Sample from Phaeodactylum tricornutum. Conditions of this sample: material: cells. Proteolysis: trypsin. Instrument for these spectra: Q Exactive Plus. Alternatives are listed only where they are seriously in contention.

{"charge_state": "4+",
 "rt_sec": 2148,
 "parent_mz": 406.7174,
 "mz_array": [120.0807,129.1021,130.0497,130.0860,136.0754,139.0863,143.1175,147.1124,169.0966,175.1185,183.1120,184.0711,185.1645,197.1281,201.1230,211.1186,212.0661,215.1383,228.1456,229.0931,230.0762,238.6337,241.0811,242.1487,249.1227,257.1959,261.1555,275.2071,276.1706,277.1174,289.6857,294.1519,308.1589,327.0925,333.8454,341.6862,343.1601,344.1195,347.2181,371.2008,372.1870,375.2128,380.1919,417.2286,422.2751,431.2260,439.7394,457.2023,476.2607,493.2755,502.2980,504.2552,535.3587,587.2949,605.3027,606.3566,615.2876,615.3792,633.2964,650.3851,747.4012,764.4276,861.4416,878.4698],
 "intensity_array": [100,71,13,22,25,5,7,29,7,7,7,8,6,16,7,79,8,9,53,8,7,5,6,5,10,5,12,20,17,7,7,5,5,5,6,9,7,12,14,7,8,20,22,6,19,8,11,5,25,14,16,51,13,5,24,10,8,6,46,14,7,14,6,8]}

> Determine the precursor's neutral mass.
Subtract 1.00728 from the m/z and multiply the result by 4: 1622.840 Da.

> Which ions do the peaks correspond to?
120.0807 → imm F
129.1021 → y1-H2O
130.0860 → y1-NH3
147.1124 → y1
211.1186 → b2-NH3
228.1456 → b2
229.0931 → int(NN)
230.0762 → int(ND)
249.1227 → int(FE-CO)
257.1959 → y2-H2O
275.2071 → y2
276.1706 → int(FK)
277.1174 → int(FE)
343.1601 → int(NDL)
344.1195 → int(NND)
347.2181 → a3
375.2128 → b3
422.2751 → y3
431.2260 → y7-NH3++
439.7394 → y7++
457.2023 → int(LNND)
476.2607 → a4
504.2552 → b4
535.3587 → y4
605.3027 → a5
615.2876 → b5-H2O
633.2964 → b5
650.3851 → y5
747.4012 → y6-NH3
764.4276 → y6
861.4416 → y7-NH3
878.4698 → y7

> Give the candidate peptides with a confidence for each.
ARFEELNNDLFKK
ID confidence: 99%

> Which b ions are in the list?
b2, b3, b4 and b5.

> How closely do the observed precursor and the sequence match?
The error is -0.7 ppm, given a calculated m/z of 406.7177.

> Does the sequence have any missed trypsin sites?
2, on the C-terminal side of R2 and K12.